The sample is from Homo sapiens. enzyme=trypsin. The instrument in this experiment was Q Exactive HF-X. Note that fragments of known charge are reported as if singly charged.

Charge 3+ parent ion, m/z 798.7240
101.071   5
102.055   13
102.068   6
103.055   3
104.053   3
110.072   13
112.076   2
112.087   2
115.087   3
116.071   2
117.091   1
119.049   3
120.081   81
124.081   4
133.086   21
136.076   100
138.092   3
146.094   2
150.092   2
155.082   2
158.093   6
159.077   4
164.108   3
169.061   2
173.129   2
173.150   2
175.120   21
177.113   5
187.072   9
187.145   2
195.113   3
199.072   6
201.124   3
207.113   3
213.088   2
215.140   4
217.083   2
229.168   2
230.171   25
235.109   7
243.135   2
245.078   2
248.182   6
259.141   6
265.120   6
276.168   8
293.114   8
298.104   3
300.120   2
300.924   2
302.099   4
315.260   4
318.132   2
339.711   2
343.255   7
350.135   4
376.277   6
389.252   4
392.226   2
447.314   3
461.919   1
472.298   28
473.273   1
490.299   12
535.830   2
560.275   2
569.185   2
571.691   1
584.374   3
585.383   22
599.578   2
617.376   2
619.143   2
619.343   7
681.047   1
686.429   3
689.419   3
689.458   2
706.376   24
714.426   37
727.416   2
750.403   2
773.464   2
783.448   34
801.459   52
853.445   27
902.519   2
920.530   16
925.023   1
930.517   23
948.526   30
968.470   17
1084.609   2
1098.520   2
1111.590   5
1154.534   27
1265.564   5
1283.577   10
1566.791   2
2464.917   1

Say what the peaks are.
175.12,y1
276.17,y2
389.25,y3
490.30,y4
619.34,y5
706.38,y6
853.45,y7
968.47,y8
1154.53,y10
1283.58,y11
343.26,b1
472.30,b2
585.38,b3
714.43,b4
801.46,b5
948.53,b6
1111.59,b7
158.09,y1-NH3
259.14,y2-NH3
473.27,y4-NH3
1265.56,y11-H2O
783.45,b5-H2O
930.52,b6-H2O
315.26,a1
686.43,a4
773.46,a5
920.53,a6
159.08,internal EG-CO
169.06,internal EG-H2O
187.07,internal EG
187.15,internal TL-CO
199.07,internal ES-H2O
207.11,internal SF-CO
215.14,internal TL
217.08,internal ES
235.11,internal SF
243.14,internal EI
245.08,internal ED
265.12,internal YE-CO
293.11,internal YE
300.12,internal SET-H2O
302.10,internal GED
318.13,internal SET
350.14,internal YEG
102.06,imm(E)
112.09,imm(R-NH3)
120.08,imm(F)
136.08,imm(Y)
230.17,intact tag

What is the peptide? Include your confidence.
[TMT6plex]-IEIESFYEGEDFSETLTR - 99%

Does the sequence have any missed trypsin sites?
No, none.